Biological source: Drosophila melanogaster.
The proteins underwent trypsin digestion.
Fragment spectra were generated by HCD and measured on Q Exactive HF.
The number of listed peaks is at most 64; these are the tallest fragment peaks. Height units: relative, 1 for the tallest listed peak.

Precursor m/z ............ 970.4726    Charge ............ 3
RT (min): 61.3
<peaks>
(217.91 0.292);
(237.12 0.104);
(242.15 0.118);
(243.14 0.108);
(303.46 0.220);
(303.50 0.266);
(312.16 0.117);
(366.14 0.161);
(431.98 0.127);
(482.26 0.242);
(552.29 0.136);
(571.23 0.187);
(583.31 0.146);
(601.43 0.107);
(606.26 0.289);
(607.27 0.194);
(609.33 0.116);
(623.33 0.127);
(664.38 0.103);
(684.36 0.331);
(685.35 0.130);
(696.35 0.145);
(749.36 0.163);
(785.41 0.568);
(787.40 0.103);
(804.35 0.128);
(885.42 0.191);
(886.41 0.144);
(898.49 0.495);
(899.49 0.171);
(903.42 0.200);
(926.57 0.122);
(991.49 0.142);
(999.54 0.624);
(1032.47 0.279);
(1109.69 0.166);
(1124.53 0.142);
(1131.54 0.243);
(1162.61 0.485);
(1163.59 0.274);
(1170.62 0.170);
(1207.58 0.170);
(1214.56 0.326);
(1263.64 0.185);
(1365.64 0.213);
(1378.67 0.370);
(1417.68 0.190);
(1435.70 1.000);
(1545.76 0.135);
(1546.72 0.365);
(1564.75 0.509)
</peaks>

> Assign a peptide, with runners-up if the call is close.
M[Oxidation]GNSLSPTVEVTLEGDTYTLTTTSTFK - 0.99

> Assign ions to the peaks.
243.14 [internal LE], 482.26 [y(4)+], 583.31 [y(5)+], 606.26 [b(6)+], 623.33 [y(11)-H2O++], 684.36 [y(6)+], 785.41 [y(7)+], 804.35 [b(8)+], 885.42 [b(9)-H2O+], 886.41 [b(9)-NH3+], 898.49 [y(8)+], 903.42 [b(9)+], 999.54 [y(9)+], 1032.47 [b(10)+], 1131.54 [b(11)+], 1162.61 [y(10)+], 1214.56 [b(12)-H2O+], 1263.64 [y(11)+], 1378.67 [y(12)+], 1417.68 [y(13)-H2O+], 1435.70 [y(13)+], 1546.72 [y(14)-H2O+], 1564.75 [y(14)+]